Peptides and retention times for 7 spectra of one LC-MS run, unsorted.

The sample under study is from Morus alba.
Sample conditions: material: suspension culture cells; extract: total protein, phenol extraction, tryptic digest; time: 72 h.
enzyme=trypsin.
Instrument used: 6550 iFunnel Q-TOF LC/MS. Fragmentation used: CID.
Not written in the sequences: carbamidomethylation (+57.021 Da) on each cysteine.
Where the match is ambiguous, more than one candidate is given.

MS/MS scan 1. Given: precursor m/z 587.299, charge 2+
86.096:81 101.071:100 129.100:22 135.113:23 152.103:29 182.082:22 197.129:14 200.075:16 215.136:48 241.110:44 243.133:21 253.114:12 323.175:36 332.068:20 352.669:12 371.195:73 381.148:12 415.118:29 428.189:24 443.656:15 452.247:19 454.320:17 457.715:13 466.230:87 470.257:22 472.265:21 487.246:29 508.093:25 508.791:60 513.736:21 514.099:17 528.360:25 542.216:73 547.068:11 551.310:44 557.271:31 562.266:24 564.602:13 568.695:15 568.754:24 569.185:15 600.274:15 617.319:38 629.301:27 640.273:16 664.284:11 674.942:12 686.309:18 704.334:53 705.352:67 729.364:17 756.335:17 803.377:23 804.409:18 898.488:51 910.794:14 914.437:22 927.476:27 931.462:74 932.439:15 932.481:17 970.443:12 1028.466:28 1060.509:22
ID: LEQVFSEHGK
Estimated probability: 95%
Ion assignments:
ion	m/z
y5	557.271
y6 +F	704.334
y6^2	352.669
y8 +QV	931.462
y8^2	466.230
y9 +E	1060.509
b2 +LE	243.133
b3 +Q	371.195
b4 +V	470.257
b5 +F	617.319
y1-18	129.100
y8-17	914.437
y8-17^2	457.715
b4-18	452.247
a2	215.136
imm L/I	86.096
imm Q	101.071
tR = 25.5 min

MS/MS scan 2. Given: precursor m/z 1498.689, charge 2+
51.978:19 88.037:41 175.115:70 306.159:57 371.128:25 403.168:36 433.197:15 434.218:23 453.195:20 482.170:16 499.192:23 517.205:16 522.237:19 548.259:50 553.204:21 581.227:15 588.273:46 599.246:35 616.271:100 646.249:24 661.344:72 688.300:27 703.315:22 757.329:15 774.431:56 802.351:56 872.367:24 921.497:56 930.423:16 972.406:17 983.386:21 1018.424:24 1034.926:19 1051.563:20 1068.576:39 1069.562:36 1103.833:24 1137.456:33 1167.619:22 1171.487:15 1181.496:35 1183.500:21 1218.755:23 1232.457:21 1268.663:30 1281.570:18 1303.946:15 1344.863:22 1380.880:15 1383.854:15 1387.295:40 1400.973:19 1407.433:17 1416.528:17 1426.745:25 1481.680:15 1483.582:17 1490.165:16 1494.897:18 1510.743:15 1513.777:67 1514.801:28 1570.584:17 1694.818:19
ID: DTWNVWSEYGNMSSATVFFILNQMR
Estimated probability: 99%
Ion assignments:
ion	m/z
y2 +MR	306.159
y3 +Q	434.218
y4 +N	548.259
y5 +L	661.344
y6 +I	774.431
y7 +F	921.497
y8 +F	1068.576
y9 +V	1167.619
y10 +T	1268.663
y12 +SA	1426.745
y13 +S	1513.777
b3 +DTW	403.168
b4 +N	517.205
b5 +V	616.271
b6 +W	802.351
b8 +SE	1018.424
b9 +Y	1181.496
b12 +GNM	1483.582
b4-18	499.192
b5-17	599.246
b7-17	872.367
a5	588.273
precursor-17^2	1490.165
tR = 127.8 min

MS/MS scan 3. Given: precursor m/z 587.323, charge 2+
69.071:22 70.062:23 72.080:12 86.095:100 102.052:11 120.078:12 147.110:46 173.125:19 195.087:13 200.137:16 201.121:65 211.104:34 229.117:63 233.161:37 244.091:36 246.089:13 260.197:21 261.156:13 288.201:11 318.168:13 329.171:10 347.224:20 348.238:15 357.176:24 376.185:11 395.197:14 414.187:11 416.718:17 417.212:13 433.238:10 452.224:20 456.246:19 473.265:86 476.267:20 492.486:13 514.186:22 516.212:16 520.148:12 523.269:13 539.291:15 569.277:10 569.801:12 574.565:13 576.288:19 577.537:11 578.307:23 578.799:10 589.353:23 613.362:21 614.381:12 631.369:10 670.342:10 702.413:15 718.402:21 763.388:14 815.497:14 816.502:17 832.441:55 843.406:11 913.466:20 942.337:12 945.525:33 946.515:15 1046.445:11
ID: EVLNELESLK
Estimated probability: 99%
Ion assignments:
ion	m/z
y1 +K	147.110
y2 +L	260.197
y3 +S	347.224
y4 +E	476.267
y5 +L	589.353
y6 +E	718.402
y7 +N	832.441
y7^2	416.718
y8 +L	945.525
y8^2	473.265
b2 +EV	229.117
b4 +LN	456.246
b2-18	211.104
a2	201.121
precursor-18^2	578.307
precursor-17^2	578.799
int(NE)	244.091
int(LNE)	357.176
imm V	72.080
imm L/I	86.095
tR = 58.8 min

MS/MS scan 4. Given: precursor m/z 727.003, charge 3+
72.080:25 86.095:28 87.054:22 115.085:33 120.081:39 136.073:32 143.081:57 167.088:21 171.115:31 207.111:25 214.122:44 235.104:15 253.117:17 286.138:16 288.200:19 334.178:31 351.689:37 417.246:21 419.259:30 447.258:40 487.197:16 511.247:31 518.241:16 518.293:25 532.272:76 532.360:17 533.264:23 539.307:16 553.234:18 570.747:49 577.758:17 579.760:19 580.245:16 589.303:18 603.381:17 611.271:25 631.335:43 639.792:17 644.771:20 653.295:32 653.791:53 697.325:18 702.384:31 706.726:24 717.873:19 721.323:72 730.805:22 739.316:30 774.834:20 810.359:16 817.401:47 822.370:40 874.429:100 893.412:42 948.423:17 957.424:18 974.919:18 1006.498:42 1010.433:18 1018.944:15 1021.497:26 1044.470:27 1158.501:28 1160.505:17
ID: AAAALHDCFSNFGDAVDEIR
Estimated probability: 99%
Ion assignments:
ion	m/z
y2 +IR	288.200
y3 +E	417.246
y4 +D	532.272
y5 +V	631.335
y6 +A	702.384
y6^2	351.689
y7 +D	817.401
y8 +G	874.429
y9 +F	1021.497
y9^2	511.247
y18^2	1018.944
b2 +AA	143.081
b3 +A	214.122
b8	810.359
b9 +F	957.424
b10 +S	1044.470
b11 +N	1158.501
b11^2	579.760
b12^2 +F	653.295
b14^2 +GD	739.316
b15^2 +A	774.834
y17-17^2	974.919
y18-17^2	1010.433
b11-18^2	570.747
b12-17^2	644.771
b14-17^2	730.805
a2	115.085
precursor-17^3	721.323
int(DAV)	286.138
imm V	72.080
imm L/I	86.095
imm N	87.054
imm F	120.081
Further peaks fit a co-eluting peptide: YLGLLATGMTADAR (2+, m/z 726.88): b3 334.178, b4 447.258, y9 893.412, y10 1006.498
tR = 66.8 min

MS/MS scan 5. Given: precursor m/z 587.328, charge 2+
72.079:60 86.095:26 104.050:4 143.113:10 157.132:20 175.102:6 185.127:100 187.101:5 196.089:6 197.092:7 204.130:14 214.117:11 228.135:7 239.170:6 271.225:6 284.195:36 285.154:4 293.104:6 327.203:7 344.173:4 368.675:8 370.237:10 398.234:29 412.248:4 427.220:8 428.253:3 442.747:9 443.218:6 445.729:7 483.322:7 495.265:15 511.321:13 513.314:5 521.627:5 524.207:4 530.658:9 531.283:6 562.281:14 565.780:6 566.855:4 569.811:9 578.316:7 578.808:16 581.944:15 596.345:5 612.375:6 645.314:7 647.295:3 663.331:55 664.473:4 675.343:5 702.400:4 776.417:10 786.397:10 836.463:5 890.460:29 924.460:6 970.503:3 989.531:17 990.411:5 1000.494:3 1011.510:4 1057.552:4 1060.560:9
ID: LAVNITTEQGK
Estimated probability: 99%
Ion assignments:
ion	m/z
y5	562.281
y6 +T	663.331
y7 +I	776.417
y8 +N	890.460
y8^2	445.729
y9 +V	989.531
y9^2	495.265
y10 +A	1060.560
b2 +LA	185.127
b3 +V	284.195
b4 +N	398.234
b5 +I	511.321
b6 +T	612.375
b9 +TEQ	970.503
y4-18	443.218
y6-18	645.314
a2	157.132
precursor-18^2	578.316
precursor-17^2	578.808
int(VN)	214.117
int(NI)	228.135
int(AVN)	285.154
int(VNI)	327.203
imm V	72.079
imm L/I	86.095
tR = 36.0 min

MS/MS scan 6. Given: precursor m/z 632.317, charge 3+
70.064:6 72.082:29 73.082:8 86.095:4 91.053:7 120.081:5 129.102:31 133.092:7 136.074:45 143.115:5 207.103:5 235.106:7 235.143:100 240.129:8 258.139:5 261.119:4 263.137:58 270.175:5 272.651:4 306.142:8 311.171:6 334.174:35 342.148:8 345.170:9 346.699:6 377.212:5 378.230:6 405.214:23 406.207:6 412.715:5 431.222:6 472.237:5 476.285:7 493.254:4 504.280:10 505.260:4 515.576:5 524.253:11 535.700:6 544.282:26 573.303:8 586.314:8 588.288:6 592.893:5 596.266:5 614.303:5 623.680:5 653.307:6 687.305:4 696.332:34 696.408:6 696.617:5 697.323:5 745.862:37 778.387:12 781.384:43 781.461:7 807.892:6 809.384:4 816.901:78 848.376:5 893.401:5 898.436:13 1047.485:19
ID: VYAAVSEKPGDSFPNASR
Estimated probability: 99%
Ion assignments:
ion	m/z
y5	544.282
y5^2	272.651
y7 +SF	778.387
y8 +D	893.401
y10 +PG	1047.485
y10^2	524.253
y11^2 +K	588.288
y13^2 +SE	696.332
y14^2 +V	745.862
y15^2 +A	781.384
y16^2 +A	816.901
y17^2 +Y	898.436
b2 +VY	263.137
b3 +A	334.174
b4 +A	405.214
b5 +V	504.280
y16-18^2	807.892
b6-18	573.303
b10-17^2	493.254
a2	235.143
a5	476.285
int(YA)	235.106
int(YAA)	306.142
imm P	70.064
imm V	72.082
imm F	120.081
imm Y	136.074
tR = 38.3 min

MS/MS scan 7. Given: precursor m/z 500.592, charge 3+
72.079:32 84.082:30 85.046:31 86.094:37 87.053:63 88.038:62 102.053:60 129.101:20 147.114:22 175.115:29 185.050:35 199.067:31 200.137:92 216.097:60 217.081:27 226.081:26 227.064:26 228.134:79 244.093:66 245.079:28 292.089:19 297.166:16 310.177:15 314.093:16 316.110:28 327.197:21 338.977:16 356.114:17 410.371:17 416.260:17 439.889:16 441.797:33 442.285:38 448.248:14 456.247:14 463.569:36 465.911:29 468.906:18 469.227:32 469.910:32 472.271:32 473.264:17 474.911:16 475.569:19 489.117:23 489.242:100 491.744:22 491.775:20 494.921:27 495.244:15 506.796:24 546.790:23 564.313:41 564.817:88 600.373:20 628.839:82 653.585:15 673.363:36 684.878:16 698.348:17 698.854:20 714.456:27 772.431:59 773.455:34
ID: NEEDEAVIKPVEK
Estimated probability: 99%
Ion assignments:
ion	m/z
y1 +K	147.114
y4 +PVE	472.271
y5 +K	600.373
y8^2 +AVI	442.285
y9^2 +E	506.796
y10^2 +D	564.313
y11^2 +E	628.839
b2 +NE	244.093
y1-18	129.101
b2-18	226.081
b2-17	227.064
b3-17	356.114
a2	216.097
precursor-17^3	494.921
imm V	72.079
imm K-17	84.082
imm L/I	86.094
imm D	88.038
tR = 28.8 min